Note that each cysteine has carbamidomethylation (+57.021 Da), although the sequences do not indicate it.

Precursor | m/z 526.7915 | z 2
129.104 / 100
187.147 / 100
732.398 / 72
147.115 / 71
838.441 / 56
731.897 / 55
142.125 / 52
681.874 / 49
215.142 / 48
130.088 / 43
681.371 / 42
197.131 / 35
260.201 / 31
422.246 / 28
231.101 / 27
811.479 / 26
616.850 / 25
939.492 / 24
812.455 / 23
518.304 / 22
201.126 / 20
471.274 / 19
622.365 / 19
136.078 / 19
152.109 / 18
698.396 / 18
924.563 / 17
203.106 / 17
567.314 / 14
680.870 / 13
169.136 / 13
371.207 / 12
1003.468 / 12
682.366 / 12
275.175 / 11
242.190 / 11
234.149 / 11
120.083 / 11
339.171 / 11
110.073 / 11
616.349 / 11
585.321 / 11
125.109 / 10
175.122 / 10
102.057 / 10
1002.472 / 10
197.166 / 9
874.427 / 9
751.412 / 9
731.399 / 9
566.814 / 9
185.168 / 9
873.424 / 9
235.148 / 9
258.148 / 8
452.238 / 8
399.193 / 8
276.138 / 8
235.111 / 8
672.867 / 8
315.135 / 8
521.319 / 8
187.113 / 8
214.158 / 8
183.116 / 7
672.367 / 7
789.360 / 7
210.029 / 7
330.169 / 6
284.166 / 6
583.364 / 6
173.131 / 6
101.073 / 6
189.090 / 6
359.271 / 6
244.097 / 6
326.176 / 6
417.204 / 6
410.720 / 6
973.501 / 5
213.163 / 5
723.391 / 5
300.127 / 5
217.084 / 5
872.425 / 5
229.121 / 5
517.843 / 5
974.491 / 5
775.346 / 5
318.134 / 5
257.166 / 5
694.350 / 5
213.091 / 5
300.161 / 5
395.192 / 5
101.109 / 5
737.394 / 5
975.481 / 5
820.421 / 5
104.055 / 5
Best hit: LTSETVFQK, confident, 99%
PTMs: none | Explained intensity: 38% | Cleavages seen: 8 of 8 | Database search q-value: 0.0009 | Neutral mass: 1051.568 Da | Order not shown by the fragments: none
Matched peaks: {"y1": 147.115, "y2": 275.175, "y3": 422.246, "y4": 521.319, "y5": 622.365, "y6": 751.412, "y7": 838.441, "y8": 939.492, "b2": 215.142, "y1-H2O": 129.104, "y1-NH3": 130.088, "y2-H2O": 257.166, "y2-NH3": 258.148, "y7-H2O²⁺": 410.720, "b2-H2O": 197.131, "b3-H2O": 284.166, "a2": 187.147, "internal-TSE": 318.134, "internal-ETV": 330.169, "internal-SETV": 417.204, "Imm-Q": 101.073, "Imm-K": 101.109, "Imm-E": 102.057, "Imm-F": 120.083}

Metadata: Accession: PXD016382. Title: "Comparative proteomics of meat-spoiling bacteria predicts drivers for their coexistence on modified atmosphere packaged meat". Sample conditions: material: bacterial cells; medium: meat simulation medium; time: exponential growth phase. Protein digestion was performed with trypsin. MS/MS on Q Exactive HF-X, fragmentation by HCD.